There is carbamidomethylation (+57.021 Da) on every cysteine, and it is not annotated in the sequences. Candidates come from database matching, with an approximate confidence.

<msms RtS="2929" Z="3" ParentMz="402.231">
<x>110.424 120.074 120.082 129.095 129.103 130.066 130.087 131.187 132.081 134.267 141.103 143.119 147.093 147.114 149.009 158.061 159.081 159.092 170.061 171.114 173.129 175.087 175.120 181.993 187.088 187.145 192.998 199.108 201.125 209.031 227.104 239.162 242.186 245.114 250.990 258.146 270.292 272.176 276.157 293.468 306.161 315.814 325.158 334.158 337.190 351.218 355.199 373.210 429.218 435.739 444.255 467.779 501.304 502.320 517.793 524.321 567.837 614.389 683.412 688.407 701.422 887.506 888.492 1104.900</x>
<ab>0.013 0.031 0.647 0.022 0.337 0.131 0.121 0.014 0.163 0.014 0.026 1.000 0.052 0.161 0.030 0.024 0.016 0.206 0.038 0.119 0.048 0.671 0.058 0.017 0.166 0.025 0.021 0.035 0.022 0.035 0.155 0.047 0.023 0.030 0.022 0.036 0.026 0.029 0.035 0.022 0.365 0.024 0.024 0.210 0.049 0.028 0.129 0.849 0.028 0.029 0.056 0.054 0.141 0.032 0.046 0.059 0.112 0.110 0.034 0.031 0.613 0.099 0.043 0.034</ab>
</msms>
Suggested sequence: GLFWSLKPEK, almost certain
Molecular formula: C59H89N13O14; Calculated mass: 1203.6652 Da; Species: Homo sapiens; Measured neutral mass: 1203.671 Da
Fragment assignments: 120.082 [F immonium] | 129.103 [y(1)-H2O] | 130.087 [y(1)-NH3] | 143.119 [a(2)] | 147.114 [y(1)] | 159.092 [W immonium] | 171.114 [b(2)] | 173.129 [int SL-CO] | 199.108 [int PE-CO] | 201.125 [int SL] | 227.104 [int PE] | 242.186 [int LK] | 258.146 [y(2)-H2O] | 276.157 [y(2)] | 306.161 [int FW-CO] | 334.158 [int FW] | 351.218 [y(6)++] | 355.199 [y(3)-H2O] | 373.210 [y(3)] | 435.739 [y(7)-NH3++] | 444.255 [y(7)++] | 501.304 [y(4)] | 517.793 [y(8)++] | 614.389 [y(5)] | 683.412 [y(6)-H2O] | 701.422 [y(6)] | 887.506 [y(7)]

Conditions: In terms of species, the sample is from Homo sapiens. Acquired with HCD fragmentation.